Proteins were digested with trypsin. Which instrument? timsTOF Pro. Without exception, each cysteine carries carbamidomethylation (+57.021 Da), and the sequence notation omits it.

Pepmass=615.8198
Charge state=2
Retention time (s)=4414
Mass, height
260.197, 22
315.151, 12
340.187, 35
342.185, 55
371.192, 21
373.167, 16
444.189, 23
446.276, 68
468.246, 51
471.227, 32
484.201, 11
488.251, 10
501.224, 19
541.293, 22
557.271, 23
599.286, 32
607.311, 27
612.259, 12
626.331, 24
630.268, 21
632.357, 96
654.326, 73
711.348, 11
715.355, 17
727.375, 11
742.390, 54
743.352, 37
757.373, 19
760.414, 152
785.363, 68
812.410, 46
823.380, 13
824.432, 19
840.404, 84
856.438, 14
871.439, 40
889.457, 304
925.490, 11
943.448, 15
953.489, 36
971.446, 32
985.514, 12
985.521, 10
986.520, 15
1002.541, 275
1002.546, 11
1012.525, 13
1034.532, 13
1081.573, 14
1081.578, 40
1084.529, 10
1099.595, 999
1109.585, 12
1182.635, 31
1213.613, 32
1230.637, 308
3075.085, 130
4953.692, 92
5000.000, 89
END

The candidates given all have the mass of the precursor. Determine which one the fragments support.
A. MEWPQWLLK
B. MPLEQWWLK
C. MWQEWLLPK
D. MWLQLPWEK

Choice B (MPLEQWWLK).

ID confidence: very strong
Fragment ions: {"y2": 260.20, "PLE internal": 340.19, "b3": 342.19, "LEQ internal": 371.19, "WW internal": 373.17, "EQW internal": 444.19, "y3": 446.28, "PLEQ internal": 468.25, "b4": 471.23, "QWW internal": 501.22, "y8-H2O²⁺": 541.29, "LEQW internal": 557.27, "b5": 599.29, "precursor-NH3²⁺": 607.31, "EQWW internal": 630.27, "y4": 632.36, "PLEQW internal": 654.33, "a6": 757.37, "y5": 760.41, "b6": 785.36, "PLEQWW internal": 840.40, "y6-H2O": 871.44, "y6": 889.46, "a7": 943.45, "b7": 971.45, "y7-NH3": 985.51, "y7-NH3 13C": 986.52, "y7": 1002.54, "y8-H2O": 1081.58, "b8": 1084.53, "y8": 1099.60, "precursor": 1230.64}